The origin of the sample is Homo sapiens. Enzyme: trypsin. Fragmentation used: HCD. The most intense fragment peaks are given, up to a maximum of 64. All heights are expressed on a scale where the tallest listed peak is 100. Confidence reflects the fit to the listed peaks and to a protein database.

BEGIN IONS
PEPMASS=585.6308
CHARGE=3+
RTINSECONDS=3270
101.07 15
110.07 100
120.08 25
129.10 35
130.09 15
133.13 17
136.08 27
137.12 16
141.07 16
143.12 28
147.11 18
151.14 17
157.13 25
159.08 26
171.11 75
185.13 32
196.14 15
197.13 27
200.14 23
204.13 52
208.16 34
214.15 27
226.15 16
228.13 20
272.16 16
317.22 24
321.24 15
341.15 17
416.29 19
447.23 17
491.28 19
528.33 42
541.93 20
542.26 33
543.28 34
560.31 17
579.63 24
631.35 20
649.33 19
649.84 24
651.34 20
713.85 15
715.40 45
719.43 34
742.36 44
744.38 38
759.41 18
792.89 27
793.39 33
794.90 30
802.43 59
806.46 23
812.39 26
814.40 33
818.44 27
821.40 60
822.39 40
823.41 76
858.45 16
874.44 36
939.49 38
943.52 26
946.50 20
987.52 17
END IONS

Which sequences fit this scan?
LGTGEMNIHSPSDVLGK
P(correct): 99%

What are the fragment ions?
110.07 -> imm. H | 129.10 -> y1-H2O+ | 130.09 -> y1-NH3+ | 143.12 -> a2+ | 147.11 -> y1+ | 171.11 -> b2+ | 204.13 -> y2+ | 272.16 -> b3+ | 317.22 -> y3+ | 416.29 -> y4+ | 579.63 -> parent-H2O+++ | 649.33 -> y12++ | 713.85 -> y13++ | 715.40 -> y7+ | 742.36 -> y14++ | 792.89 -> y15++ | 793.39 -> y15++ 13C | 802.43 -> y8+ | 812.39 -> y16-H2O++ | 821.40 -> y16++ | 939.49 -> y9+

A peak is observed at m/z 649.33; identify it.
Assignment for m/z 649.33: y12++, i.e. the last 12 residues (MNIHSPSDVLGK), charge 2+.